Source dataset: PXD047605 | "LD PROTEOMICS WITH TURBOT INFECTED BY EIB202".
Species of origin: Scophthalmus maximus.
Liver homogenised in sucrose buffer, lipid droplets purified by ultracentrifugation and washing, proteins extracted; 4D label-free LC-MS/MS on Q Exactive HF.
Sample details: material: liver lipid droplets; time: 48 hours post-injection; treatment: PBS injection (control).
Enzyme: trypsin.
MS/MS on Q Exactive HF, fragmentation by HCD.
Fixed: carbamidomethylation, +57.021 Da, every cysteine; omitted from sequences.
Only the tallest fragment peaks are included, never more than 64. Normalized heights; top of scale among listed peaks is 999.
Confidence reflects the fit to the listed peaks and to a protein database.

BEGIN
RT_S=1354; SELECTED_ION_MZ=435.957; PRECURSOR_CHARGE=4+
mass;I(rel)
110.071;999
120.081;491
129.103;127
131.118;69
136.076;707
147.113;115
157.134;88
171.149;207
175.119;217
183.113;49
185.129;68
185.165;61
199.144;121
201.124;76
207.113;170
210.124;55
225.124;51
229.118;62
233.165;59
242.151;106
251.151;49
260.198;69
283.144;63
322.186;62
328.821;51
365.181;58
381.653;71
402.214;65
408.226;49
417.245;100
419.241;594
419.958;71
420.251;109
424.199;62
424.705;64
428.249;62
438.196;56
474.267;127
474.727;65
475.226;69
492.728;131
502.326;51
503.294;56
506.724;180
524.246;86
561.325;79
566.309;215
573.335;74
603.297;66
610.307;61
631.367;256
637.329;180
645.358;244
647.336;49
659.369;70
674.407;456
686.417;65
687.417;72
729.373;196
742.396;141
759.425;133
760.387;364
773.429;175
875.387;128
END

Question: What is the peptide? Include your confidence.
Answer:
- HPM(ox)HQDLHYFPFR, fairly confident, 95%

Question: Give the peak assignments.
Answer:
imm(H): 110.071
imm(F): 120.081
imm(Y): 136.076
y1: 175.119
int(DL-CO): 201.124
y3++: 210.124
int(DL): 229.118
int(LH): 251.151
y2: 322.186
b6++: 381.653
y3-NH3: 402.214
y3: 419.241
precursor-CH4SO++++: 419.958
b7++: 438.196
b8++: 506.724
y4: 566.309
y9-NH3++: 603.297
y5: 729.373
b7: 875.387

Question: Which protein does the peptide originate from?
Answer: Phytanoyl-CoA dioxygenase, peroxisomal (F2P81_018560, A0A6A4SAP7), residues 169 to 181; number of other genes with the same peptide: 2.

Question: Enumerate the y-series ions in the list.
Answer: y1, y2, y3, y4 and y5.